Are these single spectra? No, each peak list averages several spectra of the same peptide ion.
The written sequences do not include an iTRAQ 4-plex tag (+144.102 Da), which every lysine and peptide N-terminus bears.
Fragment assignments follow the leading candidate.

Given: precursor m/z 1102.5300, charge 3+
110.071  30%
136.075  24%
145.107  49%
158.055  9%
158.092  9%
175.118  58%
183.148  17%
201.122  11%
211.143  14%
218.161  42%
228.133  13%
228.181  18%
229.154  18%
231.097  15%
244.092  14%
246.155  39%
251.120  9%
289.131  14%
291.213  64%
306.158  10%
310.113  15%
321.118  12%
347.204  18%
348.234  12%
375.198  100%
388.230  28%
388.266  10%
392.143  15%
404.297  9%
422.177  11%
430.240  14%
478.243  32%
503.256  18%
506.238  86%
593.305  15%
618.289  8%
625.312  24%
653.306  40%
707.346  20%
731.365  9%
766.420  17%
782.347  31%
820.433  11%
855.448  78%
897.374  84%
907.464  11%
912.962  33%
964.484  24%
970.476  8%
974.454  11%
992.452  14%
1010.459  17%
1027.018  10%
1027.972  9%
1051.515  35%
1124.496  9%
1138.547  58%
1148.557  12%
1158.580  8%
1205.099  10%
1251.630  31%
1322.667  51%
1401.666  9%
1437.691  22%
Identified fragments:
y1 +R 175.118
y2 +M 306.158
y5 +SSL 593.305
y6 +N 707.346
y7 +I 820.433
y8 +S 907.464
y9 +G 964.484
y10 +S 1051.515
y11 +S 1138.547
y12 +L 1251.630
y13 +A 1322.667
y14 +D 1437.691
y15++ +K 855.448
y16++ +D 912.962
y17++ +D 970.476
y18++ +L 1027.018
y20++ +NE 1148.557
y21++ +I 1205.099
b1 +T 246.155
b2 +E 375.198
b3 +M 506.238
b4 +F 653.306
b5 +E 782.347
b6 +D 897.374
b7 +I 1010.459
b8 +N 1124.496
b14++ 992.452
b15++ +A 1027.972
y1-NH3 158.092
y2-NH3 289.131
a1 218.161
a2 347.204
a3 478.243
a4 625.312
internal LS 201.122
internal IN 228.133
internal NE 244.092
internal DK 388.230
internal FED 392.143
internal DDK 503.256
internal DDKD 618.289
cleaved tag 145.107
Leading candidate: TEMFEDINELDDKDALSSGSINSSLMR 99%
Monoisotopic mass: 3304.5683 Da; Intensity explained: 78%

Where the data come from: Taxonomy: Plasmodium falciparum. The spectra were recorded with HCD fragmentation.